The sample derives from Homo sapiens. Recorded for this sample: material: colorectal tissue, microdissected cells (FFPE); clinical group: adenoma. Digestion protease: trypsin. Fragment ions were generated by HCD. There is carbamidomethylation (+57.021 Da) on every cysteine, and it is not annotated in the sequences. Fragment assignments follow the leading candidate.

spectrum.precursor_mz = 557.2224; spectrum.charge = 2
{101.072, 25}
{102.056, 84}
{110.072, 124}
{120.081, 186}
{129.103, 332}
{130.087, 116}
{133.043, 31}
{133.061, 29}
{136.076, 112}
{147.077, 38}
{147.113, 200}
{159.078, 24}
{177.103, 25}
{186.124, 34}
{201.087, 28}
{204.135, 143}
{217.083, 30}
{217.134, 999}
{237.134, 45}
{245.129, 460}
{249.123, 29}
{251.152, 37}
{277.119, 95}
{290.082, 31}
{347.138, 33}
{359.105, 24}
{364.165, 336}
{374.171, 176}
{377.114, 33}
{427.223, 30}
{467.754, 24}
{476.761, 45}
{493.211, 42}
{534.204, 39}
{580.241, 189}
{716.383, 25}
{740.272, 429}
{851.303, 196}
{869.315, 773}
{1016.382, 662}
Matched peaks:
  147.113 y1 +K
  204.135 y2 +G
  364.165 y3 +C
  493.211 y4 +E
  580.241 y5 +S
  740.272 y6 +C
  869.315 y7 +E
  1016.382 y8 +F
  245.129 b2 +PF
  374.171 b3 +E
  534.204 b4 +C
  129.103 y1-H2O
  130.087 y1-NH3
  186.124 y2-H2O
  347.138 y3-NH3
  851.303 y7-H2O
  217.134 a2
  217.083 int SE
  249.123 int FE-CO
  277.119 int FE
  290.082 int EC
  359.105 int ECS-H2O
  377.114 int ECS
  102.056 E immonium
  120.081 F immonium
  133.043 C(cam) immonium
First choice: PFECSECGK (favoured, 75%); else PFECSQ[Deamidated]CGK (outside chance, 10%)
Neutral mass: 1112.430 Da